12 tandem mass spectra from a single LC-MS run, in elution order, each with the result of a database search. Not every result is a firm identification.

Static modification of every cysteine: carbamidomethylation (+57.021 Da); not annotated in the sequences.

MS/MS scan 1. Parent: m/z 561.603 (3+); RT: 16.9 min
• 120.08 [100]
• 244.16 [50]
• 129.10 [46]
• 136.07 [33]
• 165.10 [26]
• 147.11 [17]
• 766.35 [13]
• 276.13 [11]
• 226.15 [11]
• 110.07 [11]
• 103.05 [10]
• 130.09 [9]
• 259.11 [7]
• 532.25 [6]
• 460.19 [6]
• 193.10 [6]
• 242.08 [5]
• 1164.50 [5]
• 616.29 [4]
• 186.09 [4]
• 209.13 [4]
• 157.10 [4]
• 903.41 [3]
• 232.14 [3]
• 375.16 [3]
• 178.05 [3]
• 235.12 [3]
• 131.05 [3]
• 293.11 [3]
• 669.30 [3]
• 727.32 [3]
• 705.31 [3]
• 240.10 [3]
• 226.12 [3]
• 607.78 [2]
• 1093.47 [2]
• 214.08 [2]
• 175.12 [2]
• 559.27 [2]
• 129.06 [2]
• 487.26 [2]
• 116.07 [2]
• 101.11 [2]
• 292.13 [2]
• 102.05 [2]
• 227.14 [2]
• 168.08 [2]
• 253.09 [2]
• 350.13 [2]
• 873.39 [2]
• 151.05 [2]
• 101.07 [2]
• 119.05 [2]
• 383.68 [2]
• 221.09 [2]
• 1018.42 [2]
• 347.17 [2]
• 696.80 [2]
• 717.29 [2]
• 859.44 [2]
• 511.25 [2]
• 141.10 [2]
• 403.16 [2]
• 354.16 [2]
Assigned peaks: 147.11 y1 +K; 244.16 y2 +P; 859.44 y8; 276.13 b2 +FQ; 347.17 b3 +A; 129.10 y1-H2O; 130.09 y1-NH3; 226.15 y2-H2O; 227.14 y2-NH3; 259.11 b2-NH3; 129.06 int. AG; 157.10 int. GV; 193.10 int. GY-CO; 221.09 int. GY; 292.13 int. AGY; 293.11 int. YE; 350.13 int. GYE; 101.07 imm(Q); 101.11 imm(K); 102.05 imm(E); 120.08 imm(F); 136.07 imm(Y)
Rank 1: FQAGYEQGVKDTDPK - 0.80
Precursor neutral mass: 1681.787 Da

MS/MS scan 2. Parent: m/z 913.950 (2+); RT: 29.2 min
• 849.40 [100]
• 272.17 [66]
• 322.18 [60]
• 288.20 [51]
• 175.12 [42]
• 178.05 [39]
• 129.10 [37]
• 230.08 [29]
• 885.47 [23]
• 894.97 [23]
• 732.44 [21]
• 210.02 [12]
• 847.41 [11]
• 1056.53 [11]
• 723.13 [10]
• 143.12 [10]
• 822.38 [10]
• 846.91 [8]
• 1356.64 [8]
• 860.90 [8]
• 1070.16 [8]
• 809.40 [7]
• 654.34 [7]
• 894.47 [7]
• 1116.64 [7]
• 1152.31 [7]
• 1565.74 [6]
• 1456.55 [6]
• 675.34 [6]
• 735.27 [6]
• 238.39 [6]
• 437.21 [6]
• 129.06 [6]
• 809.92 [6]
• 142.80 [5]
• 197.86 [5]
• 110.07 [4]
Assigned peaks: 175.12 y1 +R; 288.20 y2 +I; 675.34 y6; 885.47 y8 +PI; 1056.53 y10 +GN; 1356.64 y13 +DAN; 230.08 b2 +DN
Rank 1: DNLKDANGNPINSADIR - 0.90
Monoisotopic mass: 1825.8919 Da
Source protein: BldKB, putative ABC transport system lipoprotein (bldKB, Q93IU2)
Precursor neutral mass: 1825.885 Da

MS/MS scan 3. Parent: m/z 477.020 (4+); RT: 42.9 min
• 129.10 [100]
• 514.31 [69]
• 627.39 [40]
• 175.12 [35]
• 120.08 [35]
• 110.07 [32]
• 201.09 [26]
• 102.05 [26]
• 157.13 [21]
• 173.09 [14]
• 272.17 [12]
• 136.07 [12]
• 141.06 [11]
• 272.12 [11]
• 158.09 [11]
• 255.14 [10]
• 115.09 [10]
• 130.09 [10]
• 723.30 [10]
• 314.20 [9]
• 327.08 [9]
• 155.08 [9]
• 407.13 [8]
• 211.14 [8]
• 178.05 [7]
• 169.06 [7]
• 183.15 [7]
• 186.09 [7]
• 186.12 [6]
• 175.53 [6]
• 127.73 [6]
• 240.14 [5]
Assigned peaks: 175.12 y1 +R; 272.17 y2 +P; 514.31 y5 +GGK; 627.39 y6 +L; 314.20 y6 2+; 186.09 b2 +AN; 255.14 y2-NH3; 169.06 b2-NH3; 158.09 a2; 272.12 int. AEA; 102.05 imm(E)
Rank 1: ANGNGKAPLAEAALLGGKPR - 0.90
Monoisotopic mass: 1904.0592 Da
Source protein: Probable cytosol aminopeptidase (pepA, Q9S2Q7)
Precursor neutral mass: 1904.051 Da

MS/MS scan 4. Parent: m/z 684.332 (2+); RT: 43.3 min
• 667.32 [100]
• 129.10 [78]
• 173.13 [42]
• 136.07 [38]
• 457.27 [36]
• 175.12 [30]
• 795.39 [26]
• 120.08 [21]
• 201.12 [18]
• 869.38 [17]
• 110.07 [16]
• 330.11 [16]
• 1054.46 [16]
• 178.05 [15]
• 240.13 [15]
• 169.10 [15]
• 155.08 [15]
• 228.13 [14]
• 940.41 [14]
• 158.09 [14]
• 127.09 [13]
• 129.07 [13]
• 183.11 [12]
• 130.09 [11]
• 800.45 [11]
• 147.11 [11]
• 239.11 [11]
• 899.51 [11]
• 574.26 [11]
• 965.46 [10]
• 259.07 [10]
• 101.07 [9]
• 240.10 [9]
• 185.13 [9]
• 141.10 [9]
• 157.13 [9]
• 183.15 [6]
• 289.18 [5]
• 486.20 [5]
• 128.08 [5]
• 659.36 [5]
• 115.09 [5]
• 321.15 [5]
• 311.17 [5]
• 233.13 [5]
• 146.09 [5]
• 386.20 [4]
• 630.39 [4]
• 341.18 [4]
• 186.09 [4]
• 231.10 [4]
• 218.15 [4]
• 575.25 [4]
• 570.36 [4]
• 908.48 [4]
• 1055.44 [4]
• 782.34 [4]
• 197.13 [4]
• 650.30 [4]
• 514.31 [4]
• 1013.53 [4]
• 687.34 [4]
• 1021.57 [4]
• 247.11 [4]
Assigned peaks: 175.12 y1 +R; 667.32 y5; 782.34 y6 +D; 869.38 y7 +S; 940.41 y8 +A; 1054.46 y9 +N; 201.12 b2 +LS; 158.09 y1-NH3; 321.15 y2-NH3; 650.30 y5-NH3; 183.11 b2-H2O; 173.13 a2; 386.20 int. SLNA; 136.07 imm(Y)
Rank 1: LSLNASDPTMYR - 0.99
Monoisotopic mass: 1366.6551 Da
Source protein: Secreted protein (SCO5798, O69974)
Precursor neutral mass: 1366.649 Da

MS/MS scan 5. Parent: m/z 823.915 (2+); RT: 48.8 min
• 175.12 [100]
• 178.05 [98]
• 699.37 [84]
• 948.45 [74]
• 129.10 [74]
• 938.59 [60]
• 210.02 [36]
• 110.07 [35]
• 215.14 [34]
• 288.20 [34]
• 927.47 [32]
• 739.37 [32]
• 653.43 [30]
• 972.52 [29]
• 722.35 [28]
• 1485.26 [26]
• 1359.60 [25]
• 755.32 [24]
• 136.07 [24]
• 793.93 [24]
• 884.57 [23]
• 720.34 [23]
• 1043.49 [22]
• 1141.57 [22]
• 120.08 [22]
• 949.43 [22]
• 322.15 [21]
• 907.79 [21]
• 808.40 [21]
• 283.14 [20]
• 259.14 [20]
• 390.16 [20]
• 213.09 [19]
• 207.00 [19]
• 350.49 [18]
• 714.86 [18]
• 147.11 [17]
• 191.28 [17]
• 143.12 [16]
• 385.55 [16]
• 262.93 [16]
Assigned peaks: 175.12 y1 +R; 288.20 y2 +L; 699.37 y6; 927.47 y8 +VE; 1141.57 y10 +VD; 720.34 b5; 948.45 b7 +VE; 1359.60 b11; 722.35 y12-NH3 2+; 322.15 a2; 136.07 imm(Y)
Rank 1: WYRVDVEPGQELR - 0.90
Monoisotopic mass: 1645.8213 Da
Source protein: Secreted protein (SCO6225, O86590)
Precursor neutral mass: 1645.815 Da

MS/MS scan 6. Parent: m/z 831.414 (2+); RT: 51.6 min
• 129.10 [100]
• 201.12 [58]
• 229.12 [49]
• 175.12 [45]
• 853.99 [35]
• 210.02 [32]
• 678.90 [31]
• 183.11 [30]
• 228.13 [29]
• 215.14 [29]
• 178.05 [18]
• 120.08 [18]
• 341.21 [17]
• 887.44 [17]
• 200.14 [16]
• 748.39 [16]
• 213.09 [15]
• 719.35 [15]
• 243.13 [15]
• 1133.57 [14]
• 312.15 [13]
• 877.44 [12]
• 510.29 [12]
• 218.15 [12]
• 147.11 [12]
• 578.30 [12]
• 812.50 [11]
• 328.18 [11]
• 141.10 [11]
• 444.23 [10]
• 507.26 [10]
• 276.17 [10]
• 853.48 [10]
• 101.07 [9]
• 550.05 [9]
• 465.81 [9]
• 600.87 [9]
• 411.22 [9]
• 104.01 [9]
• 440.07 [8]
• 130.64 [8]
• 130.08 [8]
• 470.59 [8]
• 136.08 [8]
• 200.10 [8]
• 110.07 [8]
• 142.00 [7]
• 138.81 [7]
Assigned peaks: 147.11 y1 +K; 218.15 y2 +A; 507.26 y5 +TGM; 578.30 y6 +A; 748.39 y8 +GL; 877.44 y9 +E; 229.12 b2 +EV; 328.18 b3 +V; 129.10 y1-H2O; 130.08 y1-NH3; 200.14 y2-H2O; 201.12 a2; 101.07 imm(Q)
Rank 1: EVVETVQEGLATGMAK - 0.85
Monoisotopic mass: 1660.8342 Da
Source protein: Adenosine deaminase 2 (add2, Q9X7T2)
Precursor neutral mass: 1660.813 Da

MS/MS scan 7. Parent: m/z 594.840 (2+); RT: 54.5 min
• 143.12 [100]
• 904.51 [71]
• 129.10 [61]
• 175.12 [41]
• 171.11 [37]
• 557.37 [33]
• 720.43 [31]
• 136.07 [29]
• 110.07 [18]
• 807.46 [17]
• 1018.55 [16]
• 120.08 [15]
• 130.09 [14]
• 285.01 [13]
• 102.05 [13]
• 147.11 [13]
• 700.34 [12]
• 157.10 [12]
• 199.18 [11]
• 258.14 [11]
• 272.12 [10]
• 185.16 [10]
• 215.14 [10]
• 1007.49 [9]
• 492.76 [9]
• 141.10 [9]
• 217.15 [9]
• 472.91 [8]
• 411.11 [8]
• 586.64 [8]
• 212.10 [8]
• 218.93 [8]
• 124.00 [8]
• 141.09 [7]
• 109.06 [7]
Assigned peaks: 175.12 y1 +R; 557.37 y5; 720.43 y6 +Y; 807.46 y7 +S; 904.51 y8 +P; 1018.55 y9 +N; 171.11 b2 +AV; 143.12 a2; 129.10 int. GV-CO; 157.10 int. GV; 212.10 int. NP; 136.07 imm(Y)
Rank 1: AVNPSYGVLLR - 0.95
Monoisotopic mass: 1187.6663 Da
Source protein: Secreted protein (SCO6225, O86590)
Precursor neutral mass: 1187.665 Da

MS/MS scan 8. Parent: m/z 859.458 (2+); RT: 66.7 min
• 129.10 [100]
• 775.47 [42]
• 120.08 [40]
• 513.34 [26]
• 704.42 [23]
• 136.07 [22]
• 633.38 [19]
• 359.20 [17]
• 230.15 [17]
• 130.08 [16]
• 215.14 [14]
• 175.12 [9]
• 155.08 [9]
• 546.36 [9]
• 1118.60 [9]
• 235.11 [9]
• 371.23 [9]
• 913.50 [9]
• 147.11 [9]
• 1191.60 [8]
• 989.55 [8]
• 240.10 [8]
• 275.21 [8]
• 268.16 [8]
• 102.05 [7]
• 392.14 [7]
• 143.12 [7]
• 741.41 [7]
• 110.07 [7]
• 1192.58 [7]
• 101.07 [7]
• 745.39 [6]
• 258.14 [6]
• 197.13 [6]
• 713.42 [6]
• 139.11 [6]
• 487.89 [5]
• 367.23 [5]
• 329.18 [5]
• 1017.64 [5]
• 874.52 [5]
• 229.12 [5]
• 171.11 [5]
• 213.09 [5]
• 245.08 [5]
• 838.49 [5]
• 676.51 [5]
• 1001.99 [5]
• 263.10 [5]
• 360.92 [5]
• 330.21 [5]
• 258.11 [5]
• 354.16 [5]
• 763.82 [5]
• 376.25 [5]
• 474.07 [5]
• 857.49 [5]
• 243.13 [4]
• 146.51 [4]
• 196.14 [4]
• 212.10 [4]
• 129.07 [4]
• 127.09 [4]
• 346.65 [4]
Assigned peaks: 175.12 y1 +R; 359.20 y3 +PS; 713.42 y7; 913.50 y9 +AE; 1191.60 y11 +YD; 171.11 b2 +GL; 329.18 b4 +TG; 143.12 a2; 102.05 imm(E); 136.07 imm(Y)
Rank 1: GLTGVVYDAEGVVVPSR - 0.55
Precursor neutral mass: 1716.901 Da

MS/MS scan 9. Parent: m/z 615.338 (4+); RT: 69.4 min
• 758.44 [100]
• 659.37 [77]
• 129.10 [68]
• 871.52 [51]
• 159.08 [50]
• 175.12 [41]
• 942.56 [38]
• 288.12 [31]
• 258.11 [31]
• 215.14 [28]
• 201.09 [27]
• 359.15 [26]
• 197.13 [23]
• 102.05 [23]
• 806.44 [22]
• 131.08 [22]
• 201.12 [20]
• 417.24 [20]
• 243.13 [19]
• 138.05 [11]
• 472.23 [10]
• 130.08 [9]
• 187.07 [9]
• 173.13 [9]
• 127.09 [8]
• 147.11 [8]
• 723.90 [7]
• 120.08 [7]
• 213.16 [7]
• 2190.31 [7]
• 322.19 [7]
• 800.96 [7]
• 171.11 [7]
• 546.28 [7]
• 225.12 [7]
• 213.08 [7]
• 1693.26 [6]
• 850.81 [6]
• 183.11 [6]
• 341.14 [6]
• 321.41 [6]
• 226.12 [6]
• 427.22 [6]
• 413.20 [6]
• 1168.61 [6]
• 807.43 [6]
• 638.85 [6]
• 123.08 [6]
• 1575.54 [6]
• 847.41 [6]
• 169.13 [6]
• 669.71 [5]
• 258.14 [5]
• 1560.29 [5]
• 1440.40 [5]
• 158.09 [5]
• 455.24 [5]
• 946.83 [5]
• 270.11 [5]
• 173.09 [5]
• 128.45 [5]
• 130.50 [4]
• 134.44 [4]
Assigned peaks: 175.12 y1 +R; 322.19 y2 +F; 226.12 y3 2+ +E; 806.44 y7; 638.85 y11 2+; 723.90 y13 2+ +AV; 159.08 b2 +TG; 158.09 y1-NH3; 131.08 a2; 102.05 imm(E); 120.08 imm(F)
Rank 1: TGTVTPDVAK[Acetyl]AVNDIKGGKIEFR - 0.65; or [Acetyl]-TGTVTPDVAKAVNDIKGGKIEFR - 0.15
Localization is not certain.
Precursor neutral mass: 2457.323 Da
Looks chimeric with: TGEALVIELER/2 at m/z 615.34, with 288.12 b3; 359.15 b4; 417.24 y3; 472.23 b5; 659.37 y5; 758.44 y6; 871.52 y7; 942.56 y8

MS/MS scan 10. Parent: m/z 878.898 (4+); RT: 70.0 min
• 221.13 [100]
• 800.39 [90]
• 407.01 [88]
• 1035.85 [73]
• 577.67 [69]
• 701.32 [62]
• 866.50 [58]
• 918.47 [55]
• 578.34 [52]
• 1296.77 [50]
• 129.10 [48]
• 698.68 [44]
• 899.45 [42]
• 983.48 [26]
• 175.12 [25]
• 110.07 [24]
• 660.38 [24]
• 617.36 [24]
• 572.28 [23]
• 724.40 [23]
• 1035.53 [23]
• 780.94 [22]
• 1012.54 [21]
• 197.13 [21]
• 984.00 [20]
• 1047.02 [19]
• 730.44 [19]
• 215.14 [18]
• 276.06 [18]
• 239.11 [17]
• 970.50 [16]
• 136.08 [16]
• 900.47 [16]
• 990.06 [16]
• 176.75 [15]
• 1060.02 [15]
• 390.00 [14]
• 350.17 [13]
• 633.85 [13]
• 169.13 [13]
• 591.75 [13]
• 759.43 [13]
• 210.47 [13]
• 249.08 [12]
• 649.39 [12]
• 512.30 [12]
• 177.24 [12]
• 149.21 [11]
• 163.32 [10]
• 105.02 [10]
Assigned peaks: none
Rank 1: unidentified
Precursor neutral mass: 3511.563 Da

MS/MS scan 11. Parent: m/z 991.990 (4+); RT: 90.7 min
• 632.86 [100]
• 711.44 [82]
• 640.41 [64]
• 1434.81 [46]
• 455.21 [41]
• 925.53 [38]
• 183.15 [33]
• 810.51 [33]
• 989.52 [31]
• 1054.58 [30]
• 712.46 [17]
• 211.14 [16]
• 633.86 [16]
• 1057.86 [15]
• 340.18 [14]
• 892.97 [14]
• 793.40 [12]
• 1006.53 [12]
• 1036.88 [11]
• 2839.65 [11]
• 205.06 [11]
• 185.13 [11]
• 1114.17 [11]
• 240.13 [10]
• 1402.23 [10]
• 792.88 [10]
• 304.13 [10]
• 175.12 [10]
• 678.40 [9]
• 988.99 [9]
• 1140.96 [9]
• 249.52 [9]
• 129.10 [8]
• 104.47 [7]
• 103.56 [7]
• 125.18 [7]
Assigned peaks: none
Rank 1: no reliable match
Precursor neutral mass: 3963.931 Da

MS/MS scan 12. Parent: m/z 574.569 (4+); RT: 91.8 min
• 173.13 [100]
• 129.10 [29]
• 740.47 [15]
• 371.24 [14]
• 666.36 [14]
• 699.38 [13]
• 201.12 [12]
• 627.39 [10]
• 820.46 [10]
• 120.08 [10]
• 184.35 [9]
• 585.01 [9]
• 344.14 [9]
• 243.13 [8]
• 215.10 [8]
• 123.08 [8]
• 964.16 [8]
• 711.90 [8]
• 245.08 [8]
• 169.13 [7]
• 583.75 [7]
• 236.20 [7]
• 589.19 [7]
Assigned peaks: 371.24 y3 +PVR; 627.39 y6 +GAK; 740.47 y7 +L; 201.12 b2 +SI; 173.13 a2; 243.13 int. EI; 245.08 int. DE
Rank 1: SIVDEIEERLNKELGAKPVR - 0.60
Precursor neutral mass: 2294.247 Da

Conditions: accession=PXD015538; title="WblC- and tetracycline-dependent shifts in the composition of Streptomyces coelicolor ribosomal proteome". This sample is of Streptomyces coelicolor A3(2) origin. Sample conditions: strain: A3(2); material: 70S ribosome fraction; genotype: wblC deletion mutant; treatment: tetracycline; dose: 0.25 µg/ml; time: 2 h. Cleaved with trypsin. The peptide ions were fragmented by HCD; the mass spectrometer was Q Exactive.